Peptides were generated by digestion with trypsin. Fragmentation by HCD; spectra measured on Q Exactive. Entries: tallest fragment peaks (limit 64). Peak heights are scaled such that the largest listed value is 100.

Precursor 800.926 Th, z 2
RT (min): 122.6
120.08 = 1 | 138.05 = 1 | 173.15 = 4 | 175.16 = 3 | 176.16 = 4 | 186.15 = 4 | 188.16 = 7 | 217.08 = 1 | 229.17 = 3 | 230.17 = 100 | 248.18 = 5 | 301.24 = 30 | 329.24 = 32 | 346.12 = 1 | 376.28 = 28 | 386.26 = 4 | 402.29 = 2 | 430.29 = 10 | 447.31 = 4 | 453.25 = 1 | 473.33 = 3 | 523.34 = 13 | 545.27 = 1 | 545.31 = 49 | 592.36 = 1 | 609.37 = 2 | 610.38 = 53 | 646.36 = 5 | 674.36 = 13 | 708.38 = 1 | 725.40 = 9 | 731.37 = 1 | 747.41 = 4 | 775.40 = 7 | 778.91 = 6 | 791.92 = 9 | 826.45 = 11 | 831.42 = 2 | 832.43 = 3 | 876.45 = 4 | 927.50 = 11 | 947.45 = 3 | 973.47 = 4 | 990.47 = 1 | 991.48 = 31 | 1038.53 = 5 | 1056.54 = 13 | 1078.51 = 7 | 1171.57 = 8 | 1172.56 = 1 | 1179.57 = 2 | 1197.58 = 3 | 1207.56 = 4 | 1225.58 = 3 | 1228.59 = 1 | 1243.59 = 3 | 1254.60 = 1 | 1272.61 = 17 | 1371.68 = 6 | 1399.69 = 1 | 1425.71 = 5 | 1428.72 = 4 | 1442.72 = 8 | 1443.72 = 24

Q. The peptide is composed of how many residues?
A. Residues: 10.

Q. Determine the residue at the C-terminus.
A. Lysine, symbol K.

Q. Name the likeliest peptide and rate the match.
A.
1. [TMT6plex]-VTDETTDSFK[TMT6plex] (confidence 99%)

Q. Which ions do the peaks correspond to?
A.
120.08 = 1 imm F | 138.05 = 1 ? | 173.15 = 4 ? | 175.16 = 3 ? | 176.16 = 4 ? | 186.15 = 4 ? | 188.16 = 7 ? | 217.08 = 1 internal TD | 229.17 = 3 ? | 230.17 = 100 whole tag | 248.18 = 5 ? | 301.24 = 30 a1+ | 329.24 = 32 b1+ | 346.12 = 1 internal TDE | 376.28 = 28 y1+ | 386.26 = 4 ? | 402.29 = 2 a2+ | 430.29 = 10 b2+ | 447.31 = 4 ? | 453.25 = 1 ? | 473.33 = 3 ? | 523.34 = 13 y2+ | 545.27 = 1 ? | 545.31 = 49 b3+ | 592.36 = 1 y3-H2O+ | 609.37 = 2 ? | 610.38 = 53 y3+ | 646.36 = 5 a4+ | 674.36 = 13 b4+ | 708.38 = 1 y4-NH3+ | 725.40 = 9 y4+ | 731.37 = 1 ? | 747.41 = 4 a5+ | 775.40 = 7 b5+ | 778.91 = 6 ? | 791.92 = 9 prec-H2O++ | 826.45 = 11 y5+ | 831.42 = 2 ? | 832.43 = 3 ? | 876.45 = 4 b6+ | 927.50 = 11 y6+ | 947.45 = 3 ? | 973.47 = 4 b7-H2O+ | 990.47 = 1 ? | 991.48 = 31 b7+ | 1038.53 = 5 y7-H2O+ | 1056.54 = 13 y7+ | 1078.51 = 7 b8+ | 1171.57 = 8 y8+ | 1172.56 = 1 ? | 1179.57 = 2 ? | 1197.58 = 3 a9+ | 1207.56 = 4 b9-H2O+ | 1225.58 = 3 b9+ | 1228.59 = 1 ? | 1243.59 = 3 ? | 1254.60 = 1 y9-H2O+ | 1272.61 = 17 y9+ | 1371.68 = 6 ? | 1399.69 = 1 ? | 1425.71 = 5 ? | 1428.72 = 4 ? | 1442.72 = 8 ? | 1443.72 = 24 ?

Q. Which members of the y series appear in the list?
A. y1, y2, y3, y4, y5, y6, y7, y8 and y9.